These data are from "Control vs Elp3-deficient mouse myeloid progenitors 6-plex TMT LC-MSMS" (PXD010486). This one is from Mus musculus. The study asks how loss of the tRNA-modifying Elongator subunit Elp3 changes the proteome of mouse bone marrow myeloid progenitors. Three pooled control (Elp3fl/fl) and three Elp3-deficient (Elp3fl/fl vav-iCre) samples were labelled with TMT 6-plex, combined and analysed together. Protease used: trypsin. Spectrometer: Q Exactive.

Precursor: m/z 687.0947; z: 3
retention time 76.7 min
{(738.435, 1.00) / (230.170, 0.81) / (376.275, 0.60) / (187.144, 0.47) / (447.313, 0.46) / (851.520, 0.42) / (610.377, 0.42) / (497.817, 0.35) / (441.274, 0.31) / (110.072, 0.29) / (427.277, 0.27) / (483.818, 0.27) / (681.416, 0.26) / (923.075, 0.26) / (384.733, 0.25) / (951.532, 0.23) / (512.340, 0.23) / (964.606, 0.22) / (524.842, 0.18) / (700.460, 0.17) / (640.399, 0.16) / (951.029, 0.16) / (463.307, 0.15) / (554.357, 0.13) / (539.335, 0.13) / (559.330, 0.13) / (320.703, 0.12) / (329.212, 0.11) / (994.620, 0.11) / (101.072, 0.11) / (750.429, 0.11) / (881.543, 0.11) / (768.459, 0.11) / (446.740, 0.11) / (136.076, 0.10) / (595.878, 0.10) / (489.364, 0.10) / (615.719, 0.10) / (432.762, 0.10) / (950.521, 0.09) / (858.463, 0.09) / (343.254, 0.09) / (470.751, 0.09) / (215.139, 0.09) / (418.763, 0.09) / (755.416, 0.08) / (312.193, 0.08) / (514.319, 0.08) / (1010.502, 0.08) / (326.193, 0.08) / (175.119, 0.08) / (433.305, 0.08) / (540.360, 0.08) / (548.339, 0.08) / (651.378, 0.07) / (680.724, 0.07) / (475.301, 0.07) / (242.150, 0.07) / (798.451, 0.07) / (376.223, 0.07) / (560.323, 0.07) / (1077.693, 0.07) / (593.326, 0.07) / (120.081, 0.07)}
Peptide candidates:
- TIPGK(tmt)QQLLIGAYAK(tmt) | 0.99
Mods: a TMT 6/10/11-plex tag on K5 and a TMT 6/10/11-plex tag on K15; Chemical formula: C90[13C]8H165N21[15N]2O24; Theoretical neutral mass: 2058.2607 Da; Precursor error: +0.8 ppm; Measured neutral mass: 2058.262 Da
Matched peaks:
{(738.435, 1.00) = y5 / (230.170, 0.81) = whole tag / (376.275, 0.60) = y1 / (187.144, 0.47) = a2 / (447.313, 0.46) = y2 / (851.520, 0.42) = y6 / (610.377, 0.42) = y3 / (497.817, 0.35) = ? / (441.274, 0.31) = ? / (110.072, 0.29) = ? / (427.277, 0.27) = ? / (483.818, 0.27) = ? / (681.416, 0.26) = y4 / (923.075, 0.26) = y13^2 / (384.733, 0.25) = ? / (951.532, 0.23) = ? / (512.340, 0.23) = internal PGK(tmt) / (964.606, 0.22) = y7 / (524.842, 0.18) = ? / (700.460, 0.17) = ? / (640.399, 0.16) = internal PGK(tmt)Q / (951.029, 0.16) = ? / (463.307, 0.15) = ? / (554.357, 0.13) = ? / (539.335, 0.13) = b8-H2O^2 / (559.330, 0.13) = ? / (320.703, 0.12) = ? / (329.212, 0.11) = ? / (994.620, 0.11) = ? / (101.072, 0.11) = Q immonium / (750.429, 0.11) = ? / (881.543, 0.11) = internal PGK(tmt)QQL / (768.459, 0.11) = internal PGK(tmt)QQ / (446.740, 0.11) = ? / (136.076, 0.10) = Y immonium / (595.878, 0.10) = b9-H2O^2 / (489.364, 0.10) = ? / (615.719, 0.10) = y13^3 / (432.762, 0.10) = ? / (950.521, 0.09) = ? / (858.463, 0.09) = ? / (343.254, 0.09) = ? / (470.751, 0.09) = ? / (215.139, 0.09) = b2 / (418.763, 0.09) = b6-H2O^2 / (755.416, 0.08) = ? / (312.193, 0.08) = b3 / (514.319, 0.08) = ? / (1010.502, 0.08) = ? / (326.193, 0.08) = ? / (175.119, 0.08) = ? / (433.305, 0.08) = ? / (540.360, 0.08) = ? / (548.339, 0.08) = b8^2 / (651.378, 0.07) = ? / (680.724, 0.07) = ? / (475.301, 0.07) = ? / (242.150, 0.07) = internal QL / (798.451, 0.07) = ? / (376.223, 0.07) = ? / (560.323, 0.07) = ? / (1077.693, 0.07) = y8 / (593.326, 0.07) = ? / (120.081, 0.07) = ?}